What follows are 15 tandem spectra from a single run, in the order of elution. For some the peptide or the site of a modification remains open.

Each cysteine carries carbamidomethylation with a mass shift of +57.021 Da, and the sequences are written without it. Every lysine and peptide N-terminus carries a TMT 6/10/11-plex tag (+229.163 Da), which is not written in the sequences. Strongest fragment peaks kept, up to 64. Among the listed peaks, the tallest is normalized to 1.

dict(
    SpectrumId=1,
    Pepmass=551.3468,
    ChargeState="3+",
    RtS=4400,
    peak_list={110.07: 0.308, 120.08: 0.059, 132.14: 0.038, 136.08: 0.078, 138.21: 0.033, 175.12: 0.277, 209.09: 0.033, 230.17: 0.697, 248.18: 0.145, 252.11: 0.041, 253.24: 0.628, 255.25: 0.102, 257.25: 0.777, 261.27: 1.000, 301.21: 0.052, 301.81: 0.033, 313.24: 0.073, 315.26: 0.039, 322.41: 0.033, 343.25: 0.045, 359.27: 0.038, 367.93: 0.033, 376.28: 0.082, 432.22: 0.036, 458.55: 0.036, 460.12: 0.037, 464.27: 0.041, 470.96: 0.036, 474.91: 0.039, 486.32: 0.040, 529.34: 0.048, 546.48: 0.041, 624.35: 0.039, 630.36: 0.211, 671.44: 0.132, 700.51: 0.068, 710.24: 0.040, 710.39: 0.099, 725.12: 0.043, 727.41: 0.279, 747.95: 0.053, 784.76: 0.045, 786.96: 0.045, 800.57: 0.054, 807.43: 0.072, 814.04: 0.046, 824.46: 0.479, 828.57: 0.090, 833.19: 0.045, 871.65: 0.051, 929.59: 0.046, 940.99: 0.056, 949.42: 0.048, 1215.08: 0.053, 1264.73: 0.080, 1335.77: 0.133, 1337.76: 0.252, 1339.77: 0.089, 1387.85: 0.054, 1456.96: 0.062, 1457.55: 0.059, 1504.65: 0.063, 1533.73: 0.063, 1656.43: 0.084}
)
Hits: {"LKQPPPSTGLR": "90%"}
Mods: only the fixed ones | Precursor mass error: -0.1 ppm | Protein: Sperm-associated antigen 17 (MGAL_10B059837, A0A8B6EU46)
What each peak is:
ion	m/z
y1	175.12
y6	630.36
y7	727.41
y8	824.46
b1	343.25
b2	700.51
b3	828.57
y7-NH3	710.39
y8-NH3	807.43
a1	315.26
a3	800.57
whole tag	230.17

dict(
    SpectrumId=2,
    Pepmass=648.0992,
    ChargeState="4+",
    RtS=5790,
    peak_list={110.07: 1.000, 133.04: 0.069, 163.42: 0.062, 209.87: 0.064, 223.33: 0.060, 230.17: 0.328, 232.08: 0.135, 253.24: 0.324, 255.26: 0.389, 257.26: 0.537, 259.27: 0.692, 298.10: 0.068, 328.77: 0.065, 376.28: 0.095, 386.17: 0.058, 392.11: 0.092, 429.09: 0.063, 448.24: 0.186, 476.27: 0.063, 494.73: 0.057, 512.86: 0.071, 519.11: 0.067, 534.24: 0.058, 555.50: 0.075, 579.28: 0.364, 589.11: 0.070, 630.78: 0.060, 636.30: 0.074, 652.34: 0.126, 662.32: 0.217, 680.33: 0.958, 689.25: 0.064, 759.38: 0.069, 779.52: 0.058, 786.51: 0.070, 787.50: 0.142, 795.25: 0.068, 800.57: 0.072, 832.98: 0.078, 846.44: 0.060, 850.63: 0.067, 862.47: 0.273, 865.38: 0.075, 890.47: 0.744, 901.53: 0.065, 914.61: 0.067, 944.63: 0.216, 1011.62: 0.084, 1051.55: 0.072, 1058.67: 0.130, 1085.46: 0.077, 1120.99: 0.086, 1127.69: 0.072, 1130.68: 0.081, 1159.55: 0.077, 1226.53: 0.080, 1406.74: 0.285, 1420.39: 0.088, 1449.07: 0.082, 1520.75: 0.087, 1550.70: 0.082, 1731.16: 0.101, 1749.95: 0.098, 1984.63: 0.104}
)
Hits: {"SMMTPLHCACINPNKK": "90%"}
Mods: only the fixed ones | Precursor mass error: +0.3 ppm | Protein: Poly [ADP-ribose] polymerase (MGAL_10B032600, A0A8B6CYA7)
What each peak is:
ion	m/z
y1	376.28
y4	944.63
y5	1058.67
b2	448.24
b3	579.28
b4	680.33
b6	890.47
b4-H2O	662.32
b5-H2O	759.38
a6	862.47
internal-CAC	392.11
Imm-H	110.07
Imm-C(cam)	133.04
whole tag	230.17

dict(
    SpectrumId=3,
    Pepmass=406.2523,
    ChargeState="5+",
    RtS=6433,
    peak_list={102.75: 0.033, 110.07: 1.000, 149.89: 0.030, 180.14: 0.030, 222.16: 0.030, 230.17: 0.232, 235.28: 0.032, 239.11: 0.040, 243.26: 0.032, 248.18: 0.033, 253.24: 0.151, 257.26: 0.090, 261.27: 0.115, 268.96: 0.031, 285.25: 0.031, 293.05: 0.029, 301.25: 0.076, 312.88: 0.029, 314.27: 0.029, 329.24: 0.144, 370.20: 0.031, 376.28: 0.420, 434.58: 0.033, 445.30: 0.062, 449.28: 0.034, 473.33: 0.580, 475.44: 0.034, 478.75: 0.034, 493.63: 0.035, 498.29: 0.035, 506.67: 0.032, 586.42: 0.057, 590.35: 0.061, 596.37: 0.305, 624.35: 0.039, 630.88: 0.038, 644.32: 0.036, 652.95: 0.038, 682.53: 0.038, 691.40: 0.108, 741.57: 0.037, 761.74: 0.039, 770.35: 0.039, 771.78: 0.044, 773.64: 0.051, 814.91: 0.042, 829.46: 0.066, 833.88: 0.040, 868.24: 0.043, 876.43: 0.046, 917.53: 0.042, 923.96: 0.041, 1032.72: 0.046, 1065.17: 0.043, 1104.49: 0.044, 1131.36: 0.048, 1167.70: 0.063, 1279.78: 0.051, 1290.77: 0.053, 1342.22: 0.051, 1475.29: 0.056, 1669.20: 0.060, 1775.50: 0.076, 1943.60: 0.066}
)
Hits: {"VFNTHLLLHHIPK": "90%"}
Mods: only the fixed ones | Precursor mass error: +0.3 ppm | Protein: Sulfotransferase domain-containing protein (MGAL_10B054120, A0A8B6HGU1)
What each peak is:
ion	m/z
y1	376.28
y2	473.33
y3	586.42
b1	329.24
b3	590.35
b4	691.40
b8	1167.70
a1	301.25
internal-TH	239.11
Imm-H	110.07
whole tag	230.17

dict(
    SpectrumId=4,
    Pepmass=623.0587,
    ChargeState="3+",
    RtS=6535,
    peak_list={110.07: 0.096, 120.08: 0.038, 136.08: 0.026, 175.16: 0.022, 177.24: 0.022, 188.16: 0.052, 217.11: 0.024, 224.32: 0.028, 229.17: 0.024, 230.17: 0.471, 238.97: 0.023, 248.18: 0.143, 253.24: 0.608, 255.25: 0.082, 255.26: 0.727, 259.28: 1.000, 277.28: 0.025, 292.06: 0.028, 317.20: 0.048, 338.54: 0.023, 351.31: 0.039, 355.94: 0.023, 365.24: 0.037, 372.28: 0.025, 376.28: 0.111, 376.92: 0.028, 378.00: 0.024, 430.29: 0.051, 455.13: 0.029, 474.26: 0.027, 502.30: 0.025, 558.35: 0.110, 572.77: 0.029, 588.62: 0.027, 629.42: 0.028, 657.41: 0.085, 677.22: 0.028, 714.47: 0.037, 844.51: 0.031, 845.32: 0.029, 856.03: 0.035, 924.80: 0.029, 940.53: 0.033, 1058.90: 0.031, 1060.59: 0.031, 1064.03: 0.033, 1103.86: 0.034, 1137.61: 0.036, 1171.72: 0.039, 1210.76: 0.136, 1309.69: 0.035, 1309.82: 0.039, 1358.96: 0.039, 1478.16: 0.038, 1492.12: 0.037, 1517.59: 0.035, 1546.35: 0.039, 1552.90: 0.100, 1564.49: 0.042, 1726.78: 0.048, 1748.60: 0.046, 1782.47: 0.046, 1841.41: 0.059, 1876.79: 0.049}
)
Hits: {"SLQVLNSYKK": "75%"}
What each peak is:
ion	m/z
y1	376.28
y6	1210.76
y7	1309.82
b1	317.20
b2	430.29
b3	558.35
b4	657.41
Imm-Y	136.08
whole tag	230.17

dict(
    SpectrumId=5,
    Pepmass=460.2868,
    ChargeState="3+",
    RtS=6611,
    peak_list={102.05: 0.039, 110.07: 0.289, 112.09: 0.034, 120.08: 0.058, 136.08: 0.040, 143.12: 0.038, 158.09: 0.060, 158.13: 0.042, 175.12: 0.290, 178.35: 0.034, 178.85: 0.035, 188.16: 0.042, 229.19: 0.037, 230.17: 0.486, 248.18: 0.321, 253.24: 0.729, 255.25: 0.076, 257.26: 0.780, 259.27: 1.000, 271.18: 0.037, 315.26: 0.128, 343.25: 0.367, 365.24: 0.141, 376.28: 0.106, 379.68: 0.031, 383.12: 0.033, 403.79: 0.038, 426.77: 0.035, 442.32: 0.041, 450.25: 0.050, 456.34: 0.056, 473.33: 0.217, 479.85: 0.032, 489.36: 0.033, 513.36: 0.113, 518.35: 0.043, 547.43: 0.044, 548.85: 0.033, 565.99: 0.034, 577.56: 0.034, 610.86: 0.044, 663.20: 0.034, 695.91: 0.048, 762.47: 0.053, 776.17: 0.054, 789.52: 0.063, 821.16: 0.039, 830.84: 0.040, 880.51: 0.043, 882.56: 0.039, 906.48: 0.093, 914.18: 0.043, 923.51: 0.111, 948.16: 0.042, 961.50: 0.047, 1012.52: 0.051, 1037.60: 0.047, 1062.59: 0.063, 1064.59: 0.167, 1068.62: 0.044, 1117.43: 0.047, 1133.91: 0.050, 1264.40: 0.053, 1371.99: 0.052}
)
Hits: unidentified

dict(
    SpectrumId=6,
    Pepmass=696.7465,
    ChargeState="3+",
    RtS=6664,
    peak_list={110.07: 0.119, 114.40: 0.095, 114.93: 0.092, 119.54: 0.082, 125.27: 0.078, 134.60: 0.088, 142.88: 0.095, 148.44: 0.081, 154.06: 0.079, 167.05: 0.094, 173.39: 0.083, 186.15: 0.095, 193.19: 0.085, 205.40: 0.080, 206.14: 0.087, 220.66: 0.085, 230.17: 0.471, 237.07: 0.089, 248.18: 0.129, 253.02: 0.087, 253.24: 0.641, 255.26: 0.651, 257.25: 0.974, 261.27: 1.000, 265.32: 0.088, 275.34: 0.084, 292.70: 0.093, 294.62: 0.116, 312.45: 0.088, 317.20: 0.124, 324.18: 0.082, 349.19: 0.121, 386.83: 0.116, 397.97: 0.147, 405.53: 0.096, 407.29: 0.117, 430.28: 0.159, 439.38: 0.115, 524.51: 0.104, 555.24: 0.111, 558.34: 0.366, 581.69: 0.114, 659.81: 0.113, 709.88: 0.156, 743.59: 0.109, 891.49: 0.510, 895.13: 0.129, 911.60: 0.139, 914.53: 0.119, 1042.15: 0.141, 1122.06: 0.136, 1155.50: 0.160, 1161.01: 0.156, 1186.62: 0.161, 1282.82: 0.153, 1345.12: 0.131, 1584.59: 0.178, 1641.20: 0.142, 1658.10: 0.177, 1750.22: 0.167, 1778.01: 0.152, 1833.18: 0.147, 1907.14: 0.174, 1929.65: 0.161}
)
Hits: {"SLQPNAKPTMWK": "50%"}
What each peak is:
ion	m/z
y5	891.49
b1	317.20
b2	430.28
b3	558.34
whole tag	230.17

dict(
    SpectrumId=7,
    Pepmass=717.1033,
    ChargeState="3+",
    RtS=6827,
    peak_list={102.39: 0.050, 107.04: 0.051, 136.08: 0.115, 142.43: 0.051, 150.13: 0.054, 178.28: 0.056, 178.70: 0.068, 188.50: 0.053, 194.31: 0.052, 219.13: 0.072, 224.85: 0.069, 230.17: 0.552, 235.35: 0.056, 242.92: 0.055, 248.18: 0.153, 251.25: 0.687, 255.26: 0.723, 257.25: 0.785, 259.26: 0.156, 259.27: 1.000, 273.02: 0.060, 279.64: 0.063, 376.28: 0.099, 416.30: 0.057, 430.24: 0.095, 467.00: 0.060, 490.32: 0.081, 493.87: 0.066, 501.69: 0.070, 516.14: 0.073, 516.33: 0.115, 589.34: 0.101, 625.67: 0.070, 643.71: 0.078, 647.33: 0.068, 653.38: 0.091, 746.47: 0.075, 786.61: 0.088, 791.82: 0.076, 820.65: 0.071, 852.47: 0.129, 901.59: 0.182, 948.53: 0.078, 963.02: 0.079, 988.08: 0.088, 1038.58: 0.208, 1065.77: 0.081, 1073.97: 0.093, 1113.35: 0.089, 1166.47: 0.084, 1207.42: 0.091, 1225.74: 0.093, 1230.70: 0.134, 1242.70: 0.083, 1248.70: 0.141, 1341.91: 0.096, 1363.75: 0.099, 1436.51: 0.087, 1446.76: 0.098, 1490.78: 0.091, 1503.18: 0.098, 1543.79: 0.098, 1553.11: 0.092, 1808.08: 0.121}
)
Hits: {"SNIKPISVSFQNK": "75%"}
What each peak is:
ion	m/z
y1	376.28
y2	490.32
y5	852.47
y7	1038.58
y9	1248.70
b4	901.59
y9-H2O	1230.70
a3	516.33
whole tag	230.17

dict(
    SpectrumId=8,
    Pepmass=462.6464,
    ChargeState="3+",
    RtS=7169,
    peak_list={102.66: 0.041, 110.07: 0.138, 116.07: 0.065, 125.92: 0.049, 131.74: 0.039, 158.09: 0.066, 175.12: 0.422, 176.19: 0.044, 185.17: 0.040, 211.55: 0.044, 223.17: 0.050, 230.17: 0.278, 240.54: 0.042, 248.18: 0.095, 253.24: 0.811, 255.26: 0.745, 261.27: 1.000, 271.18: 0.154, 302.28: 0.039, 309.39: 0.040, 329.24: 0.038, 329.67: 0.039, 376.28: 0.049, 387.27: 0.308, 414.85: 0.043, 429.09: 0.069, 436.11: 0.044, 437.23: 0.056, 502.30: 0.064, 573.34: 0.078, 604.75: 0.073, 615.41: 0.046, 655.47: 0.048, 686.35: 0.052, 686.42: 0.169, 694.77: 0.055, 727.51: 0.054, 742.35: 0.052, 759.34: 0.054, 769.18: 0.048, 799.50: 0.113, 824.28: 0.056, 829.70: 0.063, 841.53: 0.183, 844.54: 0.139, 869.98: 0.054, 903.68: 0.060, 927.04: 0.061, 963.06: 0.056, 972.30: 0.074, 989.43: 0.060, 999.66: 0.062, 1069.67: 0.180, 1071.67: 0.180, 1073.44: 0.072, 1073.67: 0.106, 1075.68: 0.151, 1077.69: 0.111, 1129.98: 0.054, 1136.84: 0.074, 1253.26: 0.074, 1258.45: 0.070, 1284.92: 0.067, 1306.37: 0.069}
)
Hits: {"KLLADVLR": "98%"}
Mods: only the fixed ones | Precursor mass error: +0.1 ppm
What each peak is:
ion	m/z
y1	175.12
y3	387.27
y4	502.30
y5	573.34
y6	686.42
y7	799.50
b5	999.66
y1-NH3	158.09
y2-NH3	271.18
whole tag	230.17

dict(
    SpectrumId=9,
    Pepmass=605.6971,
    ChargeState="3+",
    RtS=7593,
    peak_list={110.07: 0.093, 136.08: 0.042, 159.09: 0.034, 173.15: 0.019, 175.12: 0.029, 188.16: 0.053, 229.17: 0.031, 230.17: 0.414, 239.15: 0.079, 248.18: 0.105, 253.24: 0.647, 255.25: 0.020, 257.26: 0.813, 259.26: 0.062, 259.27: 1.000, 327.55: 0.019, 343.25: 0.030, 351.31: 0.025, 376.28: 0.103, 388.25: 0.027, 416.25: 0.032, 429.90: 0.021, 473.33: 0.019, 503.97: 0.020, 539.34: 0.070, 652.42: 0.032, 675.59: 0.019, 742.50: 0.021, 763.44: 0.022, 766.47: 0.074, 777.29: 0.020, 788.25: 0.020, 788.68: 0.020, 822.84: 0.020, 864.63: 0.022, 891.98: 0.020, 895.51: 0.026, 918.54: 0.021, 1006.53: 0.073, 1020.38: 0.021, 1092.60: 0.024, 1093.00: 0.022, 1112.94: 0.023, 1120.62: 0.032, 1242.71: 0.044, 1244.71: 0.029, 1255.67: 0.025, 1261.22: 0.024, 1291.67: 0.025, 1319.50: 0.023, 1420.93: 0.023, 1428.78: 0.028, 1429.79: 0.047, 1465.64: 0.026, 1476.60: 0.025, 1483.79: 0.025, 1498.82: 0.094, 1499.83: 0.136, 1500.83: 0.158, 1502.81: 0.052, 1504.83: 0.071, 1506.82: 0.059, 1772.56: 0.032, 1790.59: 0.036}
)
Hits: {"WFKENIYK": "90%"}
Mods: only the fixed ones | Precursor mass error: -0.3 ppm | Protein: UspA domain-containing protein (MGAL_10B078756, A0A8B6DM95)
What each peak is:
ion	m/z
y1	376.28
y2	539.34
y3	652.42
y4	766.47
y5	895.51
b1	416.25
a1	388.25
Imm-Y	136.08
Imm-W	159.09
whole tag	230.17

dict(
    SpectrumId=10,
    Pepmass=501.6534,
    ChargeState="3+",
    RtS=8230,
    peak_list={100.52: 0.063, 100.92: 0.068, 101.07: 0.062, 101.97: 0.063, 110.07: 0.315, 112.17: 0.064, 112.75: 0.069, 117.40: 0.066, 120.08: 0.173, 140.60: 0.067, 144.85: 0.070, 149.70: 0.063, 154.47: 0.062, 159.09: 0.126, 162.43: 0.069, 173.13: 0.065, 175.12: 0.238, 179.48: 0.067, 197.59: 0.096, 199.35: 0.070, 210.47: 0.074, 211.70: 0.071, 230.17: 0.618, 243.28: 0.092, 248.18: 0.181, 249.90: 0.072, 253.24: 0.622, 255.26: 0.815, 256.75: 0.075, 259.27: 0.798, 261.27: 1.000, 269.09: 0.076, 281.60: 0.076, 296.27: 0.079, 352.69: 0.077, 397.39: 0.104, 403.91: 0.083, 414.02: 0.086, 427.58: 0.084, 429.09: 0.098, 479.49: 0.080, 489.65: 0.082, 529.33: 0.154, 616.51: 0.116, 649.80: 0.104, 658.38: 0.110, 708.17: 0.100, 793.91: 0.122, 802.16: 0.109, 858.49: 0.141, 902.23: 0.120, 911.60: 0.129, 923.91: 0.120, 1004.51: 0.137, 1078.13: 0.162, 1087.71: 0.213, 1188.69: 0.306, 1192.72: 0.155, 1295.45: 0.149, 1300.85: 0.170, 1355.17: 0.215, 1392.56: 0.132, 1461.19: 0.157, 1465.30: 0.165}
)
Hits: {"WLETVLKR": "65%"}
What each peak is:
ion	m/z
y1	175.12
y7	1087.71
b2	529.33
b3	658.38
b5	858.49
Imm-W	159.09
whole tag	230.17

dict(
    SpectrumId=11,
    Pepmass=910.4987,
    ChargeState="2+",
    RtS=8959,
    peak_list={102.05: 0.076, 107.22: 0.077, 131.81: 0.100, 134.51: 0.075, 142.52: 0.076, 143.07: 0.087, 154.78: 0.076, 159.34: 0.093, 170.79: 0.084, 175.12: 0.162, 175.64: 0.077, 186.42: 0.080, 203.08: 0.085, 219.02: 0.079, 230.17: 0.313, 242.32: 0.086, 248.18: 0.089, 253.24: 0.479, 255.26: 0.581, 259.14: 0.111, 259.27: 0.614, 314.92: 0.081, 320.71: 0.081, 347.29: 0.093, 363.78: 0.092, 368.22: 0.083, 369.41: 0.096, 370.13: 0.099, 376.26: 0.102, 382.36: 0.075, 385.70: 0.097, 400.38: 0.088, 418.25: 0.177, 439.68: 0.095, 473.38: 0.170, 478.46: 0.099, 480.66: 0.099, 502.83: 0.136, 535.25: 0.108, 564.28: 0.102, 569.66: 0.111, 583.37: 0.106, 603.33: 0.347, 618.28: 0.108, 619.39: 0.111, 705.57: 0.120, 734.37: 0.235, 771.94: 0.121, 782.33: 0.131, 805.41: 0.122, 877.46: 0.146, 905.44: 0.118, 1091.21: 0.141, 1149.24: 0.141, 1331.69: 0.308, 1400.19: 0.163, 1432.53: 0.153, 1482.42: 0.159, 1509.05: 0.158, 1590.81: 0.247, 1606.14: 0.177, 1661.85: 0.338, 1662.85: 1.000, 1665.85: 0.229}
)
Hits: {"TSANMINAVVGGISTR": "75%"}
What each peak is:
ion	m/z
y1	175.12
y13	1331.69
b2	418.25
b4	603.33
b5	734.37
y2-NH3	259.14
whole tag	230.17

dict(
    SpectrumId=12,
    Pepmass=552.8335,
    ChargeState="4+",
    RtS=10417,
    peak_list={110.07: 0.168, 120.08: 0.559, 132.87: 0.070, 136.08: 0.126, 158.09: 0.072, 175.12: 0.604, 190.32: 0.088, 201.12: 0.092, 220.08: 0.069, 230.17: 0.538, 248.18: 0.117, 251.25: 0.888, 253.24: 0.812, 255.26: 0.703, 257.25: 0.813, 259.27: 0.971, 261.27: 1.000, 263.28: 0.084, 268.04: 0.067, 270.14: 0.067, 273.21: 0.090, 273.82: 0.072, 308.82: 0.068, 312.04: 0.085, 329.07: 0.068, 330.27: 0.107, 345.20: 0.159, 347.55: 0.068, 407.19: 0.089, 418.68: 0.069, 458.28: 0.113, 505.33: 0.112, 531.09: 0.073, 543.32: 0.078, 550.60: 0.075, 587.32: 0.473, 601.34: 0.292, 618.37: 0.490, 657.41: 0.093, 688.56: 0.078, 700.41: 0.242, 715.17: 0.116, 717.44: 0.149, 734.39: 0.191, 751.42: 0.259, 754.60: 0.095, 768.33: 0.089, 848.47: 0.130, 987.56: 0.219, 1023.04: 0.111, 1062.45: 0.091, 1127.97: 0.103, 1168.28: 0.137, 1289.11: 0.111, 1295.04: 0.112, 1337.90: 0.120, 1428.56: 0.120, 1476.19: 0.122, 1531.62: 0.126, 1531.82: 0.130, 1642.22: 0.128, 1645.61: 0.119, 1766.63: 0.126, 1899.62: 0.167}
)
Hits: {"DIEFKLSSIVSSLRR": "99%"}
Mods: only the fixed ones | Precursor mass error: +0.2 ppm | Protein: Rootletin (MGAL_10B030738, A0A8B6DTX0)
What each peak is:
ion	m/z
y1	175.12
y5	618.37
y6	717.44
b1	345.20
b2	458.28
b3	587.32
b4	734.39
y1-NH3	158.09
y5-NH3	601.34
y6-NH3	700.41
y9-NH3	987.56
Imm-F	120.08
whole tag	230.17

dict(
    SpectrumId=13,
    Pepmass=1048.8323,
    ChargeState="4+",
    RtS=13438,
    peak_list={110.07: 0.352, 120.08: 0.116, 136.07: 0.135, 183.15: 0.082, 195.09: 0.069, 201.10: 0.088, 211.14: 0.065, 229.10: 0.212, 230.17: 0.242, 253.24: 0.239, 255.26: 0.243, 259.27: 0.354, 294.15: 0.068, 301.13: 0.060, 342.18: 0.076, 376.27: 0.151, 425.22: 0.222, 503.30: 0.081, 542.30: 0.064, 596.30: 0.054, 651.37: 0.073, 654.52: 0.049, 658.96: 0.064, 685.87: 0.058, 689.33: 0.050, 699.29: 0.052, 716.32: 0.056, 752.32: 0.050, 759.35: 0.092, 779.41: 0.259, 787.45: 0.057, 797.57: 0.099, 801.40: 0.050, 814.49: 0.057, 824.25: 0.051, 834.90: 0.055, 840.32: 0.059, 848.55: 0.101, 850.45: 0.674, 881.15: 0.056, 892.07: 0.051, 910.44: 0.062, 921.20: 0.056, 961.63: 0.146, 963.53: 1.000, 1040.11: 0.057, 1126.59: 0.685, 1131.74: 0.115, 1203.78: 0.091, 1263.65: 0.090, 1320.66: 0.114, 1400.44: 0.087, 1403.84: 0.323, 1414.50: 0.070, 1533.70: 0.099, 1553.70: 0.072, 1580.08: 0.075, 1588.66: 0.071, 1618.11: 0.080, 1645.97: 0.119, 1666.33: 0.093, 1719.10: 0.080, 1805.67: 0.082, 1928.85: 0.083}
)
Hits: {"SSVFEALYHGVPMITVPIDFDQISNAAVIKDK": "90%"}
Mods: only the fixed ones | Precursor mass error: +2.4 ppm
What each peak is:
ion	m/z
y1	376.27
y3	848.55
y4	961.63
y6	1131.74
y9	1403.84
b3	503.30
b5	779.41
b6	850.45
b7	963.53
b8	1126.59
b9	1263.65
b10	1320.66
y11-NH3^2	814.49
internal-PI-CO	183.15
internal-HG	195.09
internal-PM-CO	201.10
internal-PI	211.14
internal-PM	229.10
internal-HGV	294.15
internal-YH	301.13
internal-PMI	342.18
internal-PMITV	542.30
internal-PIDFDQ	716.32
Imm-H	110.07
Imm-F	120.08
Imm-Y	136.07
whole tag	230.17

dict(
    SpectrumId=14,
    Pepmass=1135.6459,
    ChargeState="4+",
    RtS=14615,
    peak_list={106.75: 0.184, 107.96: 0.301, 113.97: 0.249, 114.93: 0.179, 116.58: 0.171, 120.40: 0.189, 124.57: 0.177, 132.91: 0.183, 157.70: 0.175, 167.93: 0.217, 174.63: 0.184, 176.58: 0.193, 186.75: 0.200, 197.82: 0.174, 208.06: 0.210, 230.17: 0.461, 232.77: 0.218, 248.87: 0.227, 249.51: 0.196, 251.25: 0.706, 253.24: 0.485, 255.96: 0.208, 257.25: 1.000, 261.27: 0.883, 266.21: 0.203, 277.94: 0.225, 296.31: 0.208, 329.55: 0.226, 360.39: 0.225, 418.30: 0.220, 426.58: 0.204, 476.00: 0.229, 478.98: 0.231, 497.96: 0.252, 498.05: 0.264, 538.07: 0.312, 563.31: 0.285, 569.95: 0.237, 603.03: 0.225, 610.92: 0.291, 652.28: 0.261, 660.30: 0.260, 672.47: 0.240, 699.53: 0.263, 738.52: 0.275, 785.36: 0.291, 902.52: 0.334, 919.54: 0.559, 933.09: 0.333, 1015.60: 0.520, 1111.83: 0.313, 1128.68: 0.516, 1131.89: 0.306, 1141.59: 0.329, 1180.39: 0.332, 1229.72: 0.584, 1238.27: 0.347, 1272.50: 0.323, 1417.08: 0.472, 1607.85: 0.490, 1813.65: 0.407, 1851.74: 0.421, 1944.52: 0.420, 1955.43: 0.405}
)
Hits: {"LASLNSSLITLCTAIPEKFGVTEEMVKPFLEGK": "60%"}
What each peak is:
ion	m/z
y6	919.54
b7	902.52
b8	1015.60
b9	1128.68
b10	1229.72
whole tag	230.17

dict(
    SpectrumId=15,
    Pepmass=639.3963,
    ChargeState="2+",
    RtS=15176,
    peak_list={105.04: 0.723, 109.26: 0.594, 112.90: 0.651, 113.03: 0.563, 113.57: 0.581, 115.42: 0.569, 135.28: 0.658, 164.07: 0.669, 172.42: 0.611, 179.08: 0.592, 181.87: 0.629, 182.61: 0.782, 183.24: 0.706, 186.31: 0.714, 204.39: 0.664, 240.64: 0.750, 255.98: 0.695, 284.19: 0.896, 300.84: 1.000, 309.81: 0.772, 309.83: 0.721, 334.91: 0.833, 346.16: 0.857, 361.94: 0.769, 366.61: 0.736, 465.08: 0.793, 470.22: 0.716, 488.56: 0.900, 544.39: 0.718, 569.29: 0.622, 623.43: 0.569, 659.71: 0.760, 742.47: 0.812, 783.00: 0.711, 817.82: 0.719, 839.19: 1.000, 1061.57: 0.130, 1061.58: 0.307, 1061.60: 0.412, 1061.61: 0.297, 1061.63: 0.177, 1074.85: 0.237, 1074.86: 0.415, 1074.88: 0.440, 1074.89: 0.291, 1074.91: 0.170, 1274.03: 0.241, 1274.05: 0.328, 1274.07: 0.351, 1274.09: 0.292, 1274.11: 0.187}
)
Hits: no confident match

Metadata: This one is from Mytilus galloprovincialis. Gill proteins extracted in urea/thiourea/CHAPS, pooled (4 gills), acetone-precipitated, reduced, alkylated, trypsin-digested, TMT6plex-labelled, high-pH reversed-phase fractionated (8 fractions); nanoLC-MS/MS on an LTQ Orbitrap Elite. Recorded for this sample: run type: fraction series; material: gills; mixed conditions: control, solvent control (acetone) and TDCPP 10 µg/L at 7 and 28 days; extract: high pH reversed-phase peptide fraction; fraction: fraction 8. The enzyme used for digestion was trypsin. Which instrument? LTQ Orbitrap Elite.